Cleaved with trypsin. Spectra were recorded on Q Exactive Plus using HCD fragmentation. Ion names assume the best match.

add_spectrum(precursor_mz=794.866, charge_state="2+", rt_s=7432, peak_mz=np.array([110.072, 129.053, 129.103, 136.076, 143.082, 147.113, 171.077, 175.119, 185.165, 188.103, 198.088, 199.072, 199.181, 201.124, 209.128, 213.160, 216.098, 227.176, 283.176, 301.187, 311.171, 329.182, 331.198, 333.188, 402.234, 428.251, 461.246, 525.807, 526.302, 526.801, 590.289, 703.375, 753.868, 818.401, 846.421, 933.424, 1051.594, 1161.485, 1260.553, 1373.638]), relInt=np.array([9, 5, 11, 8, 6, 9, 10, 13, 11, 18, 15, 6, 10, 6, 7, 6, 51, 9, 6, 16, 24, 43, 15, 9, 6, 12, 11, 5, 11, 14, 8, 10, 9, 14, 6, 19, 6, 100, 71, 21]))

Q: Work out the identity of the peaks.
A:
| m/z | ion |
|---|---|
| 175.119 | y1 +R |
| 333.188 | y3 +GT |
| 461.246 | y4 +Q |
| 590.289 | y5 +E |
| 703.375 | y6 +L |
| 818.401 | y7 +D |
| 933.424 | y8 +D |
| 1161.485 | y9 +C(nem) |
| 1260.553 | y10 +V |
| 1373.638 | y11 +L |
| 216.098 | b2 +NT |
| 329.182 | b3 +L |
| 428.251 | b4 +V |
| 198.088 | b2-18 |
| 199.072 | b2-17 |
| 311.171 | b3-18 |
| 188.103 | a2 |
| 301.187 | a3 |
| 185.165 | internal-LV-28 |
| 213.160 | internal-LV |

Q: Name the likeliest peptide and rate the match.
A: NTLVC(nem)DDLEQGTR, almost certain

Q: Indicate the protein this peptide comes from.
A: Structural maintenance of chromosomes protein (glu, Q9U6I2), residues 720 to 732.

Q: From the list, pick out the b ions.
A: b2, b3 and b4.

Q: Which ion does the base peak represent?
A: m/z 1161.485 corresponds to y9, i.e. the last 9 residues (CDDLEQGTR), charge 1+.